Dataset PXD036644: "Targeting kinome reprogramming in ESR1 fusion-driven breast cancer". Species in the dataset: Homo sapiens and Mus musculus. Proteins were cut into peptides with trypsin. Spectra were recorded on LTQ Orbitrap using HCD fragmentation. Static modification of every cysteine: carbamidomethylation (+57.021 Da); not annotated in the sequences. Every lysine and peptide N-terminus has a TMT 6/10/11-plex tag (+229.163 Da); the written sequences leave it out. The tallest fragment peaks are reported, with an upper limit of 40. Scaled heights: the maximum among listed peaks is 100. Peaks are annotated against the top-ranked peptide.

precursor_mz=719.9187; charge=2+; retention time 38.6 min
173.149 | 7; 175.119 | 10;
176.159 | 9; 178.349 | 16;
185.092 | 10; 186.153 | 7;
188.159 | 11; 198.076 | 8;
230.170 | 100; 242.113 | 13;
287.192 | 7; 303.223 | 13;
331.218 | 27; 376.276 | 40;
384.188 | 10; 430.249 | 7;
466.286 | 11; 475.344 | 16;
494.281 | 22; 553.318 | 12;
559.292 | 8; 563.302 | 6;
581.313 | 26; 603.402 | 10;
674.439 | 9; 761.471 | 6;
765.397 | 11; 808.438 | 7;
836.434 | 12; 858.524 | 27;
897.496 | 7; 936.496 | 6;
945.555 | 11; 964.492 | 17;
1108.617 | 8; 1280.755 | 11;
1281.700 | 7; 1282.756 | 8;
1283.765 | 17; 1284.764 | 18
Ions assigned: 376.276: y1, 475.344: y2, 603.402: y3, 674.439: y4, 761.471: y5, 858.524: y6, 945.555: y7, 1108.617: y8, 331.218: b1, 494.281: b2, 581.313: b3, 765.397: b5, 836.434: b6, 964.492: b7, 563.302: b3-H2O, 303.223: a1, 466.286: a2, 553.318: a3, 808.438: a6, 936.496: a7, 185.092: int(SP), 384.188: int(PSAQ), 230.170: intact tag
Match: TYSPSAQVK
Probability correct: 99%
Lower-ranked matches: none close
Calculated monoisotopic mass: 1437.8233 Da | Matched intensity: 71% | Bond coverage: 8 of 8 | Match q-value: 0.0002 | Protein match: Ras and Rab interactor 1 (RIN1, Q13671) | Residues: 505-513 | Precursor neutral mass: 1437.823 Da | Order not fixed by the main ion series: none